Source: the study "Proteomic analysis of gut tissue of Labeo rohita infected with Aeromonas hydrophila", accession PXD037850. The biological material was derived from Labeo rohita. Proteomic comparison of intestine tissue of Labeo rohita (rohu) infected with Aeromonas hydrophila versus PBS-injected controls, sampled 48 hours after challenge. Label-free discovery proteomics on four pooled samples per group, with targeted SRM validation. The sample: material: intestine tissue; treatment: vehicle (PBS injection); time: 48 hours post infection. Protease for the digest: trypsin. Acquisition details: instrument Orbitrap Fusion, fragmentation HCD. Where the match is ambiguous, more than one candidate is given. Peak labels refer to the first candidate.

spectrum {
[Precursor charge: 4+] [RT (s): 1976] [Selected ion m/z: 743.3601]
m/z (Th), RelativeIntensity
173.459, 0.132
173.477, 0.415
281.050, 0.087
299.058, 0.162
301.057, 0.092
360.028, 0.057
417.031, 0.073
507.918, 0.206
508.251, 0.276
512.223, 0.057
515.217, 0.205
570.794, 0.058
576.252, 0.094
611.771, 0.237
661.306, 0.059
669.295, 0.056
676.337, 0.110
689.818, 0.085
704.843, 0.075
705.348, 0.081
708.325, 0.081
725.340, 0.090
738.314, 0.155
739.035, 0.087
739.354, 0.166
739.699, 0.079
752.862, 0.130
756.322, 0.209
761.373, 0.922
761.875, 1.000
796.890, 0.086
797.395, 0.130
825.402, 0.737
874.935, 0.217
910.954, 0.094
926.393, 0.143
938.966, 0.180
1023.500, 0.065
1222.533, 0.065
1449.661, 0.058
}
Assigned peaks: 570.794: y12^2+, 676.337: y14^2+ +PN, 704.843: y15^2+ +G, 761.373: y16^2+ +P(+15.99), 507.918: y16^3+, 796.890: y17^2+ +A, 825.402: y18^2+ +G, 874.935: y19^2+ +V, 938.966: y21^2+ +GA, 739.035: y25^3+, 515.217: b5, 669.295: b7 +PG, 756.322: b8 +S, 926.393: b10 +P(+15.99)G, 512.223: b11^2+ +P, 576.252: b13^2+ +AG, 1222.533: b14 +A, 611.771: b14^2+, 661.306: b15^2+ +V, 689.818: b16^2+ +G, 1449.661: b17 +A, 725.340: b17^2+, 752.862: y16-17^2+, 738.314: b8-18, 508.251: y16^3+ isotope, 705.348: y15^2+ isotope, 761.875: y16^2+ isotope, 797.395: y17^2+ isotope
Ranking:
* GDRGEPGSP(+15.99)GPAGAVGAP(+15.99)GPNGPSGAVGRP(+15.99)GNR [35%]
Measured neutral mass: 2969.411 Da